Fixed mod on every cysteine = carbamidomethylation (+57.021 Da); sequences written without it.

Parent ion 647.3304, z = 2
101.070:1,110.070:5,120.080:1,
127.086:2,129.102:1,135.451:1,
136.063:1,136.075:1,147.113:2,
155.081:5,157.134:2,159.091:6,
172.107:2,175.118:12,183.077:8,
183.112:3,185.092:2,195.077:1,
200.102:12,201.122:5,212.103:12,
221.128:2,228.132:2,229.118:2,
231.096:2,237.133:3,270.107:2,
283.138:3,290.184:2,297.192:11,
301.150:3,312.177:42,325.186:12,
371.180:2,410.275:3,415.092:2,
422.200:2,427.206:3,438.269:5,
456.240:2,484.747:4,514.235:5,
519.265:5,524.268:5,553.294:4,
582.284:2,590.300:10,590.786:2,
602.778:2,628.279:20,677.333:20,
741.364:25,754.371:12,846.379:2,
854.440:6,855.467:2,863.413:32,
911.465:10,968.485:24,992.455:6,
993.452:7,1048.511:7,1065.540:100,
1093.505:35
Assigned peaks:
mz,ion
175.12,y1
312.18,y2
427.21,y3
514.24,y4
628.28,y5
741.36,y6
371.18,y6 2+
854.44,y7
911.47,y8
456.24,y8 2+
968.49,y9
484.75,y9 2+
1065.54,y10
590.79,y11 2+
229.12,b2
553.29,b6
1048.51,y10-NH3
524.27,y10-H2O 2+
422.20,b5-H2O
201.12,a2
127.09,int(PG-CO)
155.08,int(PG)
212.10,int(PGG)
228.13,int(LN)
270.11,int(DPG)
325.19,int(PGGL)
438.27,int(PGGLL)
110.07,H immonium
Candidate peptides:
  LDPGGLLNSDHR	99%
PTMs: none
Elemental formula: C54H88N18O19
Matched intensity: 61%
Backbone bonds with an ion: 11 of 11
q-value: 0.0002
Measured neutral mass: 1292.646 Da

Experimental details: The proteins underwent trypsin digestion. Run on Orbitrap Fusion Lumos.